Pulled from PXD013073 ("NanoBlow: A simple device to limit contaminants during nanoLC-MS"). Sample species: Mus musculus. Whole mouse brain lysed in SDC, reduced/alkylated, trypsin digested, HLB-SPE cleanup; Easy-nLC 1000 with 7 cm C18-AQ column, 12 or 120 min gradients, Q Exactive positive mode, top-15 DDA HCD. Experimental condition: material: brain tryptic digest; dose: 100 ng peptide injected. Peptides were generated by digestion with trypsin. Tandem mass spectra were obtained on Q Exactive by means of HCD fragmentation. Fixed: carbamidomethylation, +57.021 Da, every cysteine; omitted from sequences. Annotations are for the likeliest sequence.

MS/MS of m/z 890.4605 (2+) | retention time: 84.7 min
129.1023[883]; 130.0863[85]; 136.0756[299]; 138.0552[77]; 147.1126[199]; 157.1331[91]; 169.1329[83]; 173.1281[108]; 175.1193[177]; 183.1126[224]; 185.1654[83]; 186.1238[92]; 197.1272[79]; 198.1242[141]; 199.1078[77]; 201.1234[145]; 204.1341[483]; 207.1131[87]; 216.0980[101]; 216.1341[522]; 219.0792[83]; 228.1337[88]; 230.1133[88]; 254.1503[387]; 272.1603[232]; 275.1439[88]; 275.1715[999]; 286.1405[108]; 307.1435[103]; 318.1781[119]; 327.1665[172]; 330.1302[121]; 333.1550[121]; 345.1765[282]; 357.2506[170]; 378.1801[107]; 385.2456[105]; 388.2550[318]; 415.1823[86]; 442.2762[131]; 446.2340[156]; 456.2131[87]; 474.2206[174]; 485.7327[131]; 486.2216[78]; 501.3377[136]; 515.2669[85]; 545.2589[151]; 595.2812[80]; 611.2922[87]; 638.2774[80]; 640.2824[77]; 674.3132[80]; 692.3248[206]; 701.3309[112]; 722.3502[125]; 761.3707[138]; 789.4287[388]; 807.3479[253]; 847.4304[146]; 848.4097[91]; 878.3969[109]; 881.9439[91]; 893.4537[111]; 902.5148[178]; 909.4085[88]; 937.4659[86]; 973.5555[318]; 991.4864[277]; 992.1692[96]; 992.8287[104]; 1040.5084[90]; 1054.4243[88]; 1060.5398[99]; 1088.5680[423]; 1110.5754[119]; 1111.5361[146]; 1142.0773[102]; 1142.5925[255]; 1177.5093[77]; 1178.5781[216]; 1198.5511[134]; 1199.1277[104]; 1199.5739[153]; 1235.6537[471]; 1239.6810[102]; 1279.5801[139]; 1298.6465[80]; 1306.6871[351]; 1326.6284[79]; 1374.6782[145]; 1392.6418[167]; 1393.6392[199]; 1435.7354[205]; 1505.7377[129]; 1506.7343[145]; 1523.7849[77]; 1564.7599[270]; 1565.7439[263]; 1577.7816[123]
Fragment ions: 147.1126 is y1 +K, 204.1341 is y2 +G, 275.1715 is y3 +A, 388.2550 is y4 +I, 501.3377 is y5 +L, 789.4287 is y7 +CQ, 902.5148 is y8 +I, 973.5555 is y9 +A, 1088.5680 is y10 +D, 1235.6537 is y11 +F, 1306.6871 is y12 +A, 1435.7354 is y13 +E, 1564.7599 is y14 +E, 216.1341 is b2 +SK, 345.1765 is b3 +E, 474.2206 is b4 +E, 545.2589 is b5 +A, 692.3248 is b6 +F, 807.3479 is b7 +D, 878.3969 is b8 +A, 991.4864 is b9 +I, 1279.5801 is b11 +CQ, 640.2824 is b11++, 1392.6418 is b12 +L, 1505.7377 is b13 +I, 129.1023 is y1-H2O, 130.0863 is y1-NH3, 186.1238 is y2-H2O, 198.1242 is b2-H2O, 199.1078 is b2-NH3, 327.1665 is b3-H2O, 456.2131 is b4-H2O, 674.3132 is b6-H2O, 881.9439 is precursor-NH3++, 330.1302 is internal EEA, 515.2669 is internal ICQL, 1393.6392 is b12 13C, 1506.7343 is b13 13C
Leading candidate: SKEEAFDAICQLIAGK
Reliability: 0.99
Mods: only the fixed ones; Chemical formula: C77H126N20O26S; Theoretical neutral mass: 1778.8873 Da; Intensity explained: 55%; Backbone bonds with an ion: 13 of 15; Observed mass: 1778.906 Da; Order not shown by the fragments: S1-K2, C10-Q11